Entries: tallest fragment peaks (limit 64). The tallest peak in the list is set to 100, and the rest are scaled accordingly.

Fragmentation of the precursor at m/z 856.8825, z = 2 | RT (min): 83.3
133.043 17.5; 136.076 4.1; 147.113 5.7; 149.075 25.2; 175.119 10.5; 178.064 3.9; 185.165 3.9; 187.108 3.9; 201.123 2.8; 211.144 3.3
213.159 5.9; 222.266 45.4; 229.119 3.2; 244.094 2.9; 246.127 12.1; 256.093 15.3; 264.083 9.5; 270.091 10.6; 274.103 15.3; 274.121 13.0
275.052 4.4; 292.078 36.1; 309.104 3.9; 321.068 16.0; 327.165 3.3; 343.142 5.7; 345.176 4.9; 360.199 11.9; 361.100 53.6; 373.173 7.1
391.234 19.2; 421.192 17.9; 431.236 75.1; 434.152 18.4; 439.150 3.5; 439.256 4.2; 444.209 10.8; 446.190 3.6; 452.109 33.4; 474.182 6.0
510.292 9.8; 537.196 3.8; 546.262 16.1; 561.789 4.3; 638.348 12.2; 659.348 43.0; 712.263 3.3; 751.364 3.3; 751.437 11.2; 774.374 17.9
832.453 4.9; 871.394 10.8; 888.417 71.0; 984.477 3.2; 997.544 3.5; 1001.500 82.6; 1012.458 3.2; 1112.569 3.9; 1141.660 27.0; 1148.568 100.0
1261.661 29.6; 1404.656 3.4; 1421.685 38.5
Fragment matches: imm(C(cam)) 133.043, y1 175.119, int(DL-CO) 201.123, int(DL) 229.119, int(DAG) 244.094, int(C[Carbamidomethyl]L-CO) 246.127, a2 264.083, int(C[Carbamidomethyl]L) 274.121, b2 292.078, int(C[Carbamidomethyl]C[Carbamidomethyl]) 321.068, y4 360.199, int(C[Carbamidomethyl]LF) 421.192, y5 431.236, int(C[Carbamidomethyl]C[Carbamidomethyl]L) 434.152, b3 452.109, y6 546.262, y7 659.348, b5 712.263, y8 774.374, y9-NH3 871.394, y9 888.417, y10-NH3 984.477, y10 1001.500, y11 1148.568, y12 1261.661, y13-NH3 1404.656, y13 1421.685
Leading candidate: MC[Carbamidomethyl]C[Carbamidomethyl]LFINDLDAGAGR (0.99)
Modifications: carbamidomethylation on C2 and carbamidomethylation on C3
Calculated mass: 1711.7480 Da
Share of listed intensity explained: 66%
Backbone bonds with an ion: 11 of 14
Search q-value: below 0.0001
Order taken from the database: M1-C2, G12-G14
Likely interfering peptide: ASDVAQPLVEAQIPFK, charge 2, m/z 856.96; its peaks: y1 147.113, b3 274.103, b4 373.173, y3 391.234, b5 444.209, y7 832.453, y10 1141.660

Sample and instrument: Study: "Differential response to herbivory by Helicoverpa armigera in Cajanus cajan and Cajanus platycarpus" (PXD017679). Sample organism: Cajanus cajan. Conditions of this sample: material: leaf. The protein sample was treated with trypsin for digestion. These spectra were measured on Q Exactive HF.